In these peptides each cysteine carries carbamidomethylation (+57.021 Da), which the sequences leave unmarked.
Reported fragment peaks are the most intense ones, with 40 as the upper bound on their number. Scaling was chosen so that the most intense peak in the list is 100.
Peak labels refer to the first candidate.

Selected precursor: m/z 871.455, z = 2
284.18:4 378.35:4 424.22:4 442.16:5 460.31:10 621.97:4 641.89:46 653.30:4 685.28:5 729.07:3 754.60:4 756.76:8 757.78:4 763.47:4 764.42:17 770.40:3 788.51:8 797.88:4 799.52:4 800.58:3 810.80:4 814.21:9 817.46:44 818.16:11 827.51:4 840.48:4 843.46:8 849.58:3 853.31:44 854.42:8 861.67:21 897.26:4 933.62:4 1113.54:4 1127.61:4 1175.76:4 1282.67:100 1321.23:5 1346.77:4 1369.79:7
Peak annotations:
y4+: 378.35
y12+: 1282.67
y12++: 641.89
y13+: 1369.79
y14++: 729.07
y15++: 764.42
b5+: 460.31
b8+: 817.46
b5-H2O+: 442.16
b8-H2O+: 799.52
b13-H2O+: 1346.77
Candidate: LTASSPPYAYSLLGSSK (90%)
Modifications: none
Chemical formula: C79H124N18O26
Bond coverage: 6 of 16
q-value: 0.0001
Stretches of unproven order: L1-T2, P6-Y8, A9-L13, G14-K17

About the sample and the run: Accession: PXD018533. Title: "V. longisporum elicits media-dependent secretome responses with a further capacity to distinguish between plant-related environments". Taxonomy: Verticillium longisporum. The study compares the secreted proteins (exoproteome) of the vascular plant pathogen Verticillium longisporum grown in different media, including non-plant media, pectin-rich simulated xylem medium and xylem sap extracted from Brassica napus. Pre-grown mycelium was shifted into each medium for four days, and supernatant proteins were analysed by gel-based label-free LC-MS/MS. Sample conditions: strain: Vl43; material: culture supernatant (exoproteome); medium: simulated xylem medium; time: 4 days in test medium after 4 days pre-culture. The enzyme used for digestion was trypsin. The spectra come from LTQ Orbitrap Velos, and fragmentation was by CID. Low-resolution MS/MS; allow 0.5 m/z on fragment masses.